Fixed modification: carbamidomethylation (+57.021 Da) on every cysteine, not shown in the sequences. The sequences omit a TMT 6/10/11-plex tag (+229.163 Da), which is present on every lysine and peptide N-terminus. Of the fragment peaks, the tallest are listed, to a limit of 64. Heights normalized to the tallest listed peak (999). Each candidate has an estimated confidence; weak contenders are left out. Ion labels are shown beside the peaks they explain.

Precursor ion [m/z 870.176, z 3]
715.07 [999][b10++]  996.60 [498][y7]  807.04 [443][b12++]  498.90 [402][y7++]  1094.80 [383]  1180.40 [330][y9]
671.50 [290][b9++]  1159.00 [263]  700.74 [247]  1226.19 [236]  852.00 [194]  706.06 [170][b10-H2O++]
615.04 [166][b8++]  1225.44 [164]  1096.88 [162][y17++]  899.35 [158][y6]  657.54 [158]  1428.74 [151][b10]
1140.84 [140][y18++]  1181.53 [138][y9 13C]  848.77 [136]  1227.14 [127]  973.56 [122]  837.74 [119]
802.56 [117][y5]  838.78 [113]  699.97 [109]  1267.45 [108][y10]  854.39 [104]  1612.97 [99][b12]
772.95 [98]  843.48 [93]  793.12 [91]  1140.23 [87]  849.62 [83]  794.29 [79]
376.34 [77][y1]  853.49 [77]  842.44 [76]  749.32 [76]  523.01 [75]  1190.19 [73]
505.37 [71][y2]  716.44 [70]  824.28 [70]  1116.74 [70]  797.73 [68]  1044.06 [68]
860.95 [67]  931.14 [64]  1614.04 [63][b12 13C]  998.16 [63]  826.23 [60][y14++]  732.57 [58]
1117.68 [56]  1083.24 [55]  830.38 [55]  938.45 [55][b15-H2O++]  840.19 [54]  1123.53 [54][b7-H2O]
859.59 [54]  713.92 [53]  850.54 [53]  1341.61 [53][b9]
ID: VSPSKSPSLSPSPPSPLEK (0.99)
Calculated mass: 2607.5092 Da; Intensity explained: 52%; Bond coverage: 11 of 18; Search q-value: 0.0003; Organism: Homo sapiens; Precursor neutral mass: 2607.506 Da

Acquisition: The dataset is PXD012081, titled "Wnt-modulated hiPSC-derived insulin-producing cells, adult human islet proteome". Sampled organism(s): Homo sapiens. Sample details: run type: fraction series; material: hiPSC-derived pancreatic endocrine cells and adult pancreatic islets (mixed in TMT pool); extract: basic pH reversed-phase peptide fraction. The proteins had been digested by trypsin. Mass spectrometer Orbitrap Fusion, fragmentation CID. Fragment masses are of low resolution, good to about 0.5 m/z.